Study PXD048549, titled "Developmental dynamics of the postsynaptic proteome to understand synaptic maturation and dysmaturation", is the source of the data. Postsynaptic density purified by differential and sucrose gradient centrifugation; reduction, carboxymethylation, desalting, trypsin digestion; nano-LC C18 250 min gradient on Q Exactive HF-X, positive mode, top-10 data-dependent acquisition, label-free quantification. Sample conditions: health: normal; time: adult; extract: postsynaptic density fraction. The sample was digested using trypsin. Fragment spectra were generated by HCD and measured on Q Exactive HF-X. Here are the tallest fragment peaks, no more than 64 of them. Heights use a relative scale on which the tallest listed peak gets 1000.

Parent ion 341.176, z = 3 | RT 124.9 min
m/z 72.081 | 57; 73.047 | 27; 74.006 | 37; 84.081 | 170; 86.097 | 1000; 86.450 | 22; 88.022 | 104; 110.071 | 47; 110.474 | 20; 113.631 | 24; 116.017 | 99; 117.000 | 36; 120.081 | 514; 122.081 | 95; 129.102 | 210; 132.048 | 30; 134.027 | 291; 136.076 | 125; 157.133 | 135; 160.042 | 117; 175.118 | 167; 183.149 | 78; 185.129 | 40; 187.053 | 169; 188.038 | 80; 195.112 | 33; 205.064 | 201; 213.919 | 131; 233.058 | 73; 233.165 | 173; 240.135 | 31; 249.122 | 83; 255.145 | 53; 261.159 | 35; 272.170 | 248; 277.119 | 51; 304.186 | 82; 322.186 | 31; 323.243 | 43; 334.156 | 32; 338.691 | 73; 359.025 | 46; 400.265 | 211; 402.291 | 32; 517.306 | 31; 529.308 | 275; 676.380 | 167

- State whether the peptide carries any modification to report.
  Yes, it has carboxymethylation on C1.

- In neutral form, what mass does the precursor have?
  By the relation M = (m/z − 1.00728) × 3, M is 1020.506 Da.

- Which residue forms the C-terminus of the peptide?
  The residue is arginine (R).

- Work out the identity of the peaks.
  84.081 = imm(K-NH3) | 86.097 = imm(L/I) | 120.081 = imm(F) | 134.027 = a1 | 157.133 = internal AL-CO | 175.118 = y1 | 185.129 = internal AL | 205.064 = a2 | 233.058 = b2 | 233.165 = internal LF-CO | 249.122 = internal FE-CO | 255.145 = y2-NH3 | 261.159 = internal LF | 272.170 = y2 | 277.119 = internal FE | 338.691 = y5++ | 400.265 = y3 | 529.308 = y4 | 676.380 = y5

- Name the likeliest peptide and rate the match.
  1. C[+58.0055]ALFEKPR (confidence 99%)